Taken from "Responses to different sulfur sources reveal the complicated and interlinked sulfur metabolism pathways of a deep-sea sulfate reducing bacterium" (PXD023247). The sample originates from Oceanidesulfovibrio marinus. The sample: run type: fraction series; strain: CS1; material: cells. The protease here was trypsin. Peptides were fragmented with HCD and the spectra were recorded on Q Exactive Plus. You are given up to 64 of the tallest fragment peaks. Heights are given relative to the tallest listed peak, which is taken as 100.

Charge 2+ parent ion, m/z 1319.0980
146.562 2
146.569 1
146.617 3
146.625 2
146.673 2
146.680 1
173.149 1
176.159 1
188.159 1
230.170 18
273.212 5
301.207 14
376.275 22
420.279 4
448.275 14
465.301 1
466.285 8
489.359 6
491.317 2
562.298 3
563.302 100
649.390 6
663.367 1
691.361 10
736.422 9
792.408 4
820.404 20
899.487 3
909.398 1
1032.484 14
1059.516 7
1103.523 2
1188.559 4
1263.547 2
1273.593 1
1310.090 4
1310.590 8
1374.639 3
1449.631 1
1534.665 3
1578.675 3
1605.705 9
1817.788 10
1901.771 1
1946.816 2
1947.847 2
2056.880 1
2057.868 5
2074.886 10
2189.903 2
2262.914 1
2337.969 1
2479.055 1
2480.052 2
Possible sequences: {"[TMT6plex]-AFN[Deamidated]QEPDAC[Carbamidomethyl]WEC[Carbamidomethyl]YSC[Carbamidomethyl]IK[TMT6plex]": "confident"}
Mods: a TMT 6/10/11-plex tag on the N-terminus, deamidation on N3, carbamidomethylation on C9, carbamidomethylation on C12, carbamidomethylation on C15 and a TMT 6/10/11-plex tag on K17
Formula: C109[13C]8H171N25[15N]2O36S3
Precursor error: +2.4 ppm
Matched intensity: 90%
Bonds covered: 15 of 16
Protein match: Adenylyl-sulfate reductase subunit beta (aprB, A0A6P1ZM66)
Position in protein: 39-55
Taxon: Oceanidesulfovibrio marinus
Measured neutral mass: 2636.181 Da
Interpreted peaks:
y1 376.275
y2 489.359
y3 649.390
y4 736.422
y5 899.487
y6 1059.516
y7 1188.559
y8 1374.639
y9 1534.665
y10 1605.705
y12 1817.788
y12^2 909.398
y13 1946.816
y14 2074.886
y15 2189.903
b1 301.207
b2 448.275
b3 563.302
b4 691.361
b5 820.404
b7 1032.484
b8 1103.523
b9 1263.547
b10 1449.631
b11 1578.675
b13 1901.771
y14-H2O 2056.880
y14-NH3 2057.868
a1 273.212
a2 420.279
a4 663.367
a5 792.408
precursor-H2O^2 1310.090
precursor-NH3^2 1310.590
intact tag 230.170